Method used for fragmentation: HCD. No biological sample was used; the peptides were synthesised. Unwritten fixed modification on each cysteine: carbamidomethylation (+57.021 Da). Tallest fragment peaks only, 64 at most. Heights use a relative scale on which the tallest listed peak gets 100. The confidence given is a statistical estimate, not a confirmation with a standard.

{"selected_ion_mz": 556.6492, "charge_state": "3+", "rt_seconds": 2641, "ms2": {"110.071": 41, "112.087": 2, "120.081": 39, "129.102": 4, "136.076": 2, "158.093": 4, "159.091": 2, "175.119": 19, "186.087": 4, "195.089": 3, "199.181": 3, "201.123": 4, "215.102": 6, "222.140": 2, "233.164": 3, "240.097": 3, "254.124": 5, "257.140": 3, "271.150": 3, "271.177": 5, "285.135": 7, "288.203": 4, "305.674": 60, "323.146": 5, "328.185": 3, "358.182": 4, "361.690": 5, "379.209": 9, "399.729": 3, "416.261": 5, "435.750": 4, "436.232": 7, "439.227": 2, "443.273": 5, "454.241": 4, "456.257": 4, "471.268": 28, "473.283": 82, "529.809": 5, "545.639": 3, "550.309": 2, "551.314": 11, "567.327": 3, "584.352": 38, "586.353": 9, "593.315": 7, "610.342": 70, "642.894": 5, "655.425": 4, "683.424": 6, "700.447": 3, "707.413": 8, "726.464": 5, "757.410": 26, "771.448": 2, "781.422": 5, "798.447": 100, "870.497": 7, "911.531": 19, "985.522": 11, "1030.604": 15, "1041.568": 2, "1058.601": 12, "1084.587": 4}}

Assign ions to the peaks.
ion	m/z
immonium H	110.071
immonium R-NH3	112.087
immonium F	120.081
y1-NH3	158.093
y1	175.119
int GQ	186.087
int HG	195.089
int SI	201.123
int VD	215.102
b2-NH3	254.124
int FH-CO	257.140
b2	271.150
y2-NH3	271.177
int FH	285.135
y2	288.203
y5 2+	305.674
int HGQ	323.146
int IVD	328.185
b3	358.182
y6 2+	379.209
b7 2+	399.729
y3	416.261
y7 2+	435.750
int HGQL	436.232
a4	443.273
b4-NH3	454.241
y4-NH3	456.257
b4	471.268
y4	473.283
b5-NH3	567.327
b5	584.352
y5-NH3	593.315
y5	610.342
a6	655.425
b6	683.424
y6	757.410
b7-NH3	781.422
b7	798.447
y7	870.497
b8	911.531
y8	985.522
a9	1030.604
b9-NH3	1041.568
b9	1058.601
y9	1084.587

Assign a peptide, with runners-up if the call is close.
NRSIIVDLFHGQLR - 0.99

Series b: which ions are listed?
b2, b3, b4, b5, b6, b7, b8 and b9.

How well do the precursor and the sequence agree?
The error is -0.6 ppm, given a calculated m/z of 556.6495.